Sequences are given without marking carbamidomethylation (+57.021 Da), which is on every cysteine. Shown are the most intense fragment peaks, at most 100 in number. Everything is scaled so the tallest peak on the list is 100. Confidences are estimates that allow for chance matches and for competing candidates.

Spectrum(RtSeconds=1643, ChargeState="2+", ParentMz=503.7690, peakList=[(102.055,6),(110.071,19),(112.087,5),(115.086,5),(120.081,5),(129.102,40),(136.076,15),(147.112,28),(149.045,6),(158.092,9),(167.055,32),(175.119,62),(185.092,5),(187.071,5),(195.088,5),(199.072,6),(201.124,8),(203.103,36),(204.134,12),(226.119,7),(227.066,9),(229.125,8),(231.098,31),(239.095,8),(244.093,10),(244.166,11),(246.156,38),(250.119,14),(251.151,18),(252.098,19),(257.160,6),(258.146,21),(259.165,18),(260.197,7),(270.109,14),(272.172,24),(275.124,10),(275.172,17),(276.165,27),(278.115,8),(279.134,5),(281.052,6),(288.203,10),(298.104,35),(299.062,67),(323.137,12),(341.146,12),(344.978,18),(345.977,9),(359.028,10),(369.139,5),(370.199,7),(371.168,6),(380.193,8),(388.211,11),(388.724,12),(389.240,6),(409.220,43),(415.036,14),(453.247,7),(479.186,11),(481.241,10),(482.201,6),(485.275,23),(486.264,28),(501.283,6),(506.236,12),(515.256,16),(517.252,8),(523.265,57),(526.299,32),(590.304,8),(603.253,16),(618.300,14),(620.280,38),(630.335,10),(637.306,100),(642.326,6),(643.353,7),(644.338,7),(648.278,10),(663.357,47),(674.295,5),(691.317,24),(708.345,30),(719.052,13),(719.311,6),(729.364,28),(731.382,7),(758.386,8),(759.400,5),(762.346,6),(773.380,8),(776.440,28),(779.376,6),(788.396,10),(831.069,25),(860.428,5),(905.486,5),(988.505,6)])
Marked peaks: 147.112 y1, 389.240 y3, 526.299 y4, 663.357 y5, 776.440 y6, 388.724 y6++, 905.486 y7, 453.247 y7++, 231.098 b2, 481.241 b4, 618.300 b5, 731.382 b6, 860.428 b7, 129.102 y1-H2O, 258.146 y2-H2O, 203.103 a2, 590.304 a5, 102.055 immonium E, 110.071 immonium H
Candidates, best first:
- TEIHHLEK, very high
PTMs: none
Precursor mass error: -0.9 ppm
Protein: Cilia- and flagella-associated protein 58 central coiled coil domain-containing protein (g.34947, A0A1B6ES40)
Residues: 703-710
Neutral mass: 1005.523 Da
Order not shown by the fragments: none

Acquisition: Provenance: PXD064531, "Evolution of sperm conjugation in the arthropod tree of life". Recorded for this sample: organism: Cuerna striata; material: spermatostyles (pooled from several males); extract: SDS-PAGE gel slice, in-gel tryptic digest; fraction: gel slice 2. The digesting enzyme was trypsin. Instrument = Orbitrap Fusion Lumos.